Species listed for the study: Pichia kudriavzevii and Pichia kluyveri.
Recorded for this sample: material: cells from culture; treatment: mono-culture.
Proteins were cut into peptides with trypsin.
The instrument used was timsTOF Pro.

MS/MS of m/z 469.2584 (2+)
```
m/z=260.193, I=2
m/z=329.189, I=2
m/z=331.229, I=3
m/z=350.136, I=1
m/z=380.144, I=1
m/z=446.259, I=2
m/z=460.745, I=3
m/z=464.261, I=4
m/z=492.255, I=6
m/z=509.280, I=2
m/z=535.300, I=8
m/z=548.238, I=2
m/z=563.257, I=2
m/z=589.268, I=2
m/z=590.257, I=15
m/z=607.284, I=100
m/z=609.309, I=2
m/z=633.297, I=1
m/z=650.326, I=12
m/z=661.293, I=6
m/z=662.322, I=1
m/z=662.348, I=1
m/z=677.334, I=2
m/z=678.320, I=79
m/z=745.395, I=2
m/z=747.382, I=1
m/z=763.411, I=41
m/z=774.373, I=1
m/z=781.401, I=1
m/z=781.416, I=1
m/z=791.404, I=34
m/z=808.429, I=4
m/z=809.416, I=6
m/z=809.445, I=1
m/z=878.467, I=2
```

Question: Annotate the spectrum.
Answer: y2 260.193, y3 331.229, y4 446.259, y7 781.416, b3 329.189, b4 492.255, b5 607.284, b6 678.320, b7 791.404, y7-H2O 763.411, b5-H2O 589.268, b5-NH3 590.257, b6-NH3 661.293, b7-NH3 774.373, a4 464.261, a6 650.326, precursor-NH3²⁺ 460.745, internal YDA 350.136, internal TYD 380.144

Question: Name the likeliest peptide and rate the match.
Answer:
1. RATYDALK (very strong, 99%)

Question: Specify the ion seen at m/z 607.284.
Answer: The signal at m/z 607.284 is annotated b5: the first 5 residues (RATYD), charge 1+.

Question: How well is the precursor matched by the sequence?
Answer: Referenced to the computed m/z of 469.2587, the error is -0.7 ppm.

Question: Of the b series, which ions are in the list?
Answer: b3, b4, b5, b6 and b7.